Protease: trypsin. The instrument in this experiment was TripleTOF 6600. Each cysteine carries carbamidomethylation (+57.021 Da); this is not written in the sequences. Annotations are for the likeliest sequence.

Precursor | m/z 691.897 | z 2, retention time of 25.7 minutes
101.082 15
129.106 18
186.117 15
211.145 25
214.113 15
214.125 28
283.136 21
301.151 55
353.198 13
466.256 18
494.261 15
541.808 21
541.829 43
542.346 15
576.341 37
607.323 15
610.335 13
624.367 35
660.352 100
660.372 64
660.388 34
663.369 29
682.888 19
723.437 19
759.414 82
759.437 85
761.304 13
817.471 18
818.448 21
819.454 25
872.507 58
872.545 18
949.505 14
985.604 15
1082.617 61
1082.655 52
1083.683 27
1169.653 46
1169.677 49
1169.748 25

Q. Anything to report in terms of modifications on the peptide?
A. Negative.

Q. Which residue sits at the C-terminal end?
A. Lysine [K].

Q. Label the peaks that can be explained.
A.
660.352: y6
759.414: y7 +V
872.507: y8 +I
985.604: y9 +L
1082.655: y10 +P
541.829: y10(2+)
1169.677: y11 +S
214.113: b2 +VN
301.151: b3 +S
624.367: b6 +PLI
723.437: b7 +V
576.341: y11-H2O(2+)
283.136: b3-H2O
494.261: b5-NH3
186.117: a2
682.888: precursor-H2O(2+)
211.145: PL internal

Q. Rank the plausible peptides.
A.
1. VNSPLIVPSSIEK [99%]